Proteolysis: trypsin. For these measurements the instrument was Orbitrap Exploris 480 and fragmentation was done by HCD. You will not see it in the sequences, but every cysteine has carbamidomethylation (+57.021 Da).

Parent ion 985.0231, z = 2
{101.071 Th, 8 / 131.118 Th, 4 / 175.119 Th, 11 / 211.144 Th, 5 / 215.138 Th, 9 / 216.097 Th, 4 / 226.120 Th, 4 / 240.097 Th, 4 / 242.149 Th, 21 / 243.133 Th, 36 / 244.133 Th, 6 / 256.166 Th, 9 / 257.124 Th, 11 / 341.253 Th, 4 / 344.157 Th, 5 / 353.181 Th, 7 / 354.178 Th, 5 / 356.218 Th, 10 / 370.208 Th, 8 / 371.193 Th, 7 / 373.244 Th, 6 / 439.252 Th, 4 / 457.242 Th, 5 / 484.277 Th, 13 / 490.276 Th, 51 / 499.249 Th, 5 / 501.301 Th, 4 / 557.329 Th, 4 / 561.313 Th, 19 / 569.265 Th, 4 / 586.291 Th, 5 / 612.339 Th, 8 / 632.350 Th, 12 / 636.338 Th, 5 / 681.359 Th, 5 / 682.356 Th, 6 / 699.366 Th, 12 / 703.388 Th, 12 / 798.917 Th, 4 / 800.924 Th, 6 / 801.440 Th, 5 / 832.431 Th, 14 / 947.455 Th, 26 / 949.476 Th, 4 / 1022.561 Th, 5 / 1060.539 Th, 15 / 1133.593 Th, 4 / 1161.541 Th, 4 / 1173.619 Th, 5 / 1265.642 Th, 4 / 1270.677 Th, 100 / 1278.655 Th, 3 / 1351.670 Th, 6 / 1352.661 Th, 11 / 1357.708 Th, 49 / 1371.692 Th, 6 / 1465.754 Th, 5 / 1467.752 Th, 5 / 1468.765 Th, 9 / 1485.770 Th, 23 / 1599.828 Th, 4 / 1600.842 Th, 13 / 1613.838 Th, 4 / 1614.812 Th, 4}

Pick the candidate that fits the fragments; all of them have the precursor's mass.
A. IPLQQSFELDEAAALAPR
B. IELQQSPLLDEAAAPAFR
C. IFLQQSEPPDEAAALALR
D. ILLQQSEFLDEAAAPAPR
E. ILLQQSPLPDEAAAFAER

Option B.

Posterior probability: 99%
Fragment annotation: 101.071 immonium Q; 175.119 y(1); 211.144 PL internal; 215.138 a(2); 216.097 QS internal; 242.149 LQ internal; 243.133 b(2); 257.124 QQ internal; 344.157 QQS internal; 353.181 ELQ-H2O internal; 356.218 b(3); 370.208 LQQ internal; 371.193 ELQ internal; 439.252 PLLD internal; 457.242 LQQS internal; 484.277 b(4); 490.276 y(4); 499.249 ELQQ internal; 561.313 y(5); 612.339 b(5); 632.350 y(6); 681.359 b(6)-H2O; 699.366 b(6); 703.388 y(7); 832.431 y(8); 947.455 y(9); 1060.539 y(10); 1173.619 y(11); 1270.677 y(12); 1357.708 y(13); 1467.752 y(14)-H2O; 1468.765 y(14)-H2O iso1; 1485.770 y(14); 1613.838 y(15)